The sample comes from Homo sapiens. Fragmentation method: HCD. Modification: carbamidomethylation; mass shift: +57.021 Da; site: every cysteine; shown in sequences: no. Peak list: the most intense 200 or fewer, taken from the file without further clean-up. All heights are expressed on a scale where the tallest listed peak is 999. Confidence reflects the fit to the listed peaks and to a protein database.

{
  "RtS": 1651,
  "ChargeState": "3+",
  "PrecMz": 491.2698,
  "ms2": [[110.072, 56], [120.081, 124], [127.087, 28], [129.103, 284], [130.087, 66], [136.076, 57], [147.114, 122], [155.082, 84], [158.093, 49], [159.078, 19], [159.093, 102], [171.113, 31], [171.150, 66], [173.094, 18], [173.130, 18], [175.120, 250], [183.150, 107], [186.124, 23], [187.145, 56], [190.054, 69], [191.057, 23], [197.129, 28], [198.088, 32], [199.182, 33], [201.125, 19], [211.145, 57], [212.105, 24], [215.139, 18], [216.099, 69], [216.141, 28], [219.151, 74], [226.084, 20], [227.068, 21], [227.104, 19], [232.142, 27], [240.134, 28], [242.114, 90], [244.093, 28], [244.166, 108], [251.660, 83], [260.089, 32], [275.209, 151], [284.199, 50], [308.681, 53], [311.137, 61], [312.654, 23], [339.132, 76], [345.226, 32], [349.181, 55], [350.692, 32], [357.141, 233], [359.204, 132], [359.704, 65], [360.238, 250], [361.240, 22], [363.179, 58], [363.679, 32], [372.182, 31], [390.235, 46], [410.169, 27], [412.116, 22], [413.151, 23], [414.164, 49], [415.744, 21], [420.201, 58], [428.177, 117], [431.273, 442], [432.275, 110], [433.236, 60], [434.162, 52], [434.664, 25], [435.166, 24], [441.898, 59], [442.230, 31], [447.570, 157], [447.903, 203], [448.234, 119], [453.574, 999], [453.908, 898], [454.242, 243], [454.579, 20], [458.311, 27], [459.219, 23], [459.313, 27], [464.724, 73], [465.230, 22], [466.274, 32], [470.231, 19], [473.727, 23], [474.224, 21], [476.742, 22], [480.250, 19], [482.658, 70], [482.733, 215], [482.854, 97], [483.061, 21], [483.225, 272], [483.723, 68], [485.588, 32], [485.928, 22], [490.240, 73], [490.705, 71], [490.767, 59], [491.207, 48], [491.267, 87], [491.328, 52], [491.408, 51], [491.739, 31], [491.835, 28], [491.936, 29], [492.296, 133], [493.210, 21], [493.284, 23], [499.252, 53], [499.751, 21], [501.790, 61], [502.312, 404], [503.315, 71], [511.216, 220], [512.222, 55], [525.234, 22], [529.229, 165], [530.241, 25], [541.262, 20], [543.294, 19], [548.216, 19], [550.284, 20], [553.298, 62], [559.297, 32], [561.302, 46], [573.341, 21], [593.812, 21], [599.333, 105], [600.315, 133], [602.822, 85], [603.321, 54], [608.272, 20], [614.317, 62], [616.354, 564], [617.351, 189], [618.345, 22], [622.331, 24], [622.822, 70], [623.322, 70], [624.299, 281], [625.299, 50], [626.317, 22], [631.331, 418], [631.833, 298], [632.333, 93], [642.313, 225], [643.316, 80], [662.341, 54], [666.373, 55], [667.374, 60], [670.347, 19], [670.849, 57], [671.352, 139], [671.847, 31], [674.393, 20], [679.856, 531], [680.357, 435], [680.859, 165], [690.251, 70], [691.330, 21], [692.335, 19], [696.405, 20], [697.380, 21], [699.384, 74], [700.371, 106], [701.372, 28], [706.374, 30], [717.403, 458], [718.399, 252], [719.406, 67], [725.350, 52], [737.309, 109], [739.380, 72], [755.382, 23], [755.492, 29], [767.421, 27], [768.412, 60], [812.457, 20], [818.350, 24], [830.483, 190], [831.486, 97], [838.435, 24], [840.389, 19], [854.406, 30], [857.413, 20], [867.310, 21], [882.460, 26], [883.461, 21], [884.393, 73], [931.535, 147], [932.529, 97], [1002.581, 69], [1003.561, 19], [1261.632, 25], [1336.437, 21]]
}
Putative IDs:
* IPGSN[Deamidated]ATLTNAAGKR	99%
Chemical formula: C61H106N20O22 | Share of listed intensity explained: 59% | Bond coverage: 13 of 14 | Stretches of unproven order: G13-K14
Assignments: y14 3+ (453.57) | y14 3+ iso1 (453.91) | y6 (616.35) | y14 2+ (679.86) | y7 (717.40) | y4 (431.27) | y14 2+ iso1 (680.36) | y13 2+ (631.33) | y5 (502.31) | y13 2+ iso1 (631.83) | b7-H2O (624.30) | y1 (175.12) | y3 (360.24) | y14 3+ iso2 (454.24) | int(PGSN[Deamidated]) (357.14) | b7 (642.31) | y8 (830.48) | int(PGSN[Deamidated]AT) (529.23) | y14 2+ iso2 (680.86) | y9 (931.54) | y7 2+ (359.20) | int(PGSN[Deamidated]A) (428.18) | y4 iso1 (432.28) | a2 (183.15) | y7-NH3 (700.37) | y6-NH3 (599.33) | y8 iso1 (831.49) | y13 2+ iso2 (632.33) | int(PGS) (242.11) | parent 3+ (491.27) | y12 2+ (602.82) | int(PG) (155.08) | y5 2+ (251.66) | b7 iso1 (643.32) | y5 iso1 (503.32) | y13-NH3 2+ iso1 (623.32) | y13-NH3 2+ (622.82) | y10 (1002.58) | int(TN) (216.10) | y7 2+ iso1 (359.70) | a7 (614.32) | y10 2+ (501.79) | y14-H2O 2+ (670.85) | b2 (211.15) | int(TL-CO) (187.15) | y12 2+ iso1 (603.32) | y6 2+ (308.68) | b7-H2O iso1 (625.30) | y1-NH3 (158.09) | parent-NH3 3+ (485.59) | y9 2+ (466.27) | int(GSN[Deamidated]) (260.09) | y7-NH3 2+ (350.69) | y11 2+ (559.30) | int(TN-H2O) (198.09) | a5 (442.23) | y4 2+ (216.14) | int(TL-H2O) (197.13) | y7-NH3 iso1 (701.37) | int(PG-CO) (127.09) | y13-H2O 2+ (622.33) | b9-H2O (838.44) | int(GK) (186.12) | y3 iso1 (361.24) | y8 2+ (415.74) | y12-H2O 2+ (593.81) | b6 (541.26) | y14 3+ iso3 (454.58) | b5 (470.23) | int(AT) (173.09) | int(TL) (215.14)